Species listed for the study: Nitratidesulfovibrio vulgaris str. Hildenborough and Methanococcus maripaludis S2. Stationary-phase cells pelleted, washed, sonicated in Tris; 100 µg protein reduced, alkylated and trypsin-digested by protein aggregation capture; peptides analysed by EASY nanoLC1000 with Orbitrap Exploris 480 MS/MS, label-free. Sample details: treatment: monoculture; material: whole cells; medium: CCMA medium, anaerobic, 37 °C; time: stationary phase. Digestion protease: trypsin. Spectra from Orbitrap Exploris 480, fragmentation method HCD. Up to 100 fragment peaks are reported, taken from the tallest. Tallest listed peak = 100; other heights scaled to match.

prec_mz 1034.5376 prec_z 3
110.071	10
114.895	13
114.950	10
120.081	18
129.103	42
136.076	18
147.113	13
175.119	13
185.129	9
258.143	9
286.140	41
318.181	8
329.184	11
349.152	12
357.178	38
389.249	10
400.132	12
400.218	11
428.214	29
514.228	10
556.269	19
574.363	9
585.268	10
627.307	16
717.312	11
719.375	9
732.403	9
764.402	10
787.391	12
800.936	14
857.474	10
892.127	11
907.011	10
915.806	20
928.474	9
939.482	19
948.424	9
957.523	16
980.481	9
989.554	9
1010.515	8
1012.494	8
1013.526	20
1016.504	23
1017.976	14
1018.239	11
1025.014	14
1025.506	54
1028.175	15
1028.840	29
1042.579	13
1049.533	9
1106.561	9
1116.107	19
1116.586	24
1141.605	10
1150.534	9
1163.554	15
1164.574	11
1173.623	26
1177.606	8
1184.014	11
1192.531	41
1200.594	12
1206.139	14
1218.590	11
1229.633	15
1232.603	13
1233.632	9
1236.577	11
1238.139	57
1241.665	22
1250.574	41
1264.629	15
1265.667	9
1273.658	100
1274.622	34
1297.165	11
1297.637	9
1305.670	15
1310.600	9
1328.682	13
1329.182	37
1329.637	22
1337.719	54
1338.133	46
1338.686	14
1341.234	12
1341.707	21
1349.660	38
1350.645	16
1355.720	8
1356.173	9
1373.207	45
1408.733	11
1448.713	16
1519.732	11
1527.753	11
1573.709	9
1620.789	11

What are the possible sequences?
GDLAAQAEDM(ox)GLTVIRQEELEELGKNKK 99%

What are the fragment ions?
129.103: y1-H2O, 147.113: y1, 258.143: a3, 286.140: b3, 329.184: a4, 357.178: b4, 389.249: y3, 400.218: a5, 428.214: b5, 556.269: b6, 574.363: y5, 627.307: b7, 800.936: y13++, 857.474: y14++, 907.011: y15++, 939.482: y25+++, 957.523: y16++, 1028.840: prec-NH3+++, 1042.579: y18++, 1116.107: y19++, 1173.623: y20++, 1206.139: y21-CH4SO++, 1229.633: y21-NH3++, 1238.139: y21++, 1241.665: y22-CH4SO++, 1264.629: b23++, 1273.658: y22++, 1328.682: y23-H2O++, 1329.182: y23-NH3++, 1373.207: y24++, 1408.733: y25++